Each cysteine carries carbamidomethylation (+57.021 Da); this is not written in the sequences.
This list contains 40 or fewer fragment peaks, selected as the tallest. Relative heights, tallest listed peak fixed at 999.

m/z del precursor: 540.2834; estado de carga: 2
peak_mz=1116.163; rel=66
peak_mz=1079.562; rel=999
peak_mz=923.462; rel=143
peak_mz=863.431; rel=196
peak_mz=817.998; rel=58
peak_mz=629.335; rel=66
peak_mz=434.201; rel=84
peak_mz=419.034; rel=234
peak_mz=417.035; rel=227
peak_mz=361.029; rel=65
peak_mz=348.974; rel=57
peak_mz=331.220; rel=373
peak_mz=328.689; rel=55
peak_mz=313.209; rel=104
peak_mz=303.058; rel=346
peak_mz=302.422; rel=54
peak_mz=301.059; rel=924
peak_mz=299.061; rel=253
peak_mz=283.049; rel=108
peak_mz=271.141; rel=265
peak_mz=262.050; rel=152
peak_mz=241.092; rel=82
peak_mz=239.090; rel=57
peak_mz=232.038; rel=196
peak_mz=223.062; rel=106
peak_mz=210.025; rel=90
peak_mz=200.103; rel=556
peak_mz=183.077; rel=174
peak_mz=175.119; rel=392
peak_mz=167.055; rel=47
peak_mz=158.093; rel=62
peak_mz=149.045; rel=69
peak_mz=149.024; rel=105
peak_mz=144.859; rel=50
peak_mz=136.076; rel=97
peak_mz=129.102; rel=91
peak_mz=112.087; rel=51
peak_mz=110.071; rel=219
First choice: AQAYISDRR (confident)
Modified residues: none
Calculated mass: 1078.5520 Da
Share of listed intensity explained: 47%
Precursor neutral mass: 1078.552 Da
Order taken from the database: A1-Q2, I5-D7
Assignments:
175.119,y1
331.220,y2
200.103,b2
271.141,b3
434.201,b4
158.093,y1-NH3
313.209,y2-H2O
629.335,y5-NH3
863.431,y7-NH3
183.077,b2-NH3
1079.562,parent
112.087,Imm-R-NH3
136.076,Imm-Y

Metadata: Cleaved with trypsin. Source instrument: Orbitrap Fusion. The peak lists were processed by MaxQuant, which moves fragments of known charge to their 1+ m/z.